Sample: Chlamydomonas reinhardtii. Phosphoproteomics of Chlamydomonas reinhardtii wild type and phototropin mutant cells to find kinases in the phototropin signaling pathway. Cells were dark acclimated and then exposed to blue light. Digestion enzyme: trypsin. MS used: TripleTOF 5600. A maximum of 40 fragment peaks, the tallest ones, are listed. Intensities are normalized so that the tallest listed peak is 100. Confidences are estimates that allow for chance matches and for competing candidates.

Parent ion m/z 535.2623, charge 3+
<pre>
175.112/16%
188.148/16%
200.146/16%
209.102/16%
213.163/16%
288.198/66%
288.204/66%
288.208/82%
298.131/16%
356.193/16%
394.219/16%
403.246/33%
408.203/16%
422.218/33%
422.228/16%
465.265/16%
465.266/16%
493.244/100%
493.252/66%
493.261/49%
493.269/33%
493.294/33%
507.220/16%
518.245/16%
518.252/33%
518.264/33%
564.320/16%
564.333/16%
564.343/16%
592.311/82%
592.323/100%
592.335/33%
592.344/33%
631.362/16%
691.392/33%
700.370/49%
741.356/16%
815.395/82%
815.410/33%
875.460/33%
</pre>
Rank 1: HAGGVAVVDS[+79.9663]IDDIR [firm]
PTMs: phosphorylation on S10 | Molecular formula: C64H107N20O26P | Cleavages seen: 7 of 14 | Protein: Guanylate cyclase domain-containing protein (CHLRE_13g574400v5, A0A2K3CZW6) | Protein's organism: Chlamydomonas reinhardtii | Neutral mass: 1602.765 Da
Fragment assignments:
288.204 y2 +IR
518.252 y4 +DD
209.102 b2 +HA
422.218 b5 +GGV
493.252 b6 +A
592.323 b7 +V
691.392 b8 +V
700.370 y6-98
815.395 y7-98
408.203 y7-98(2+)
394.219 a5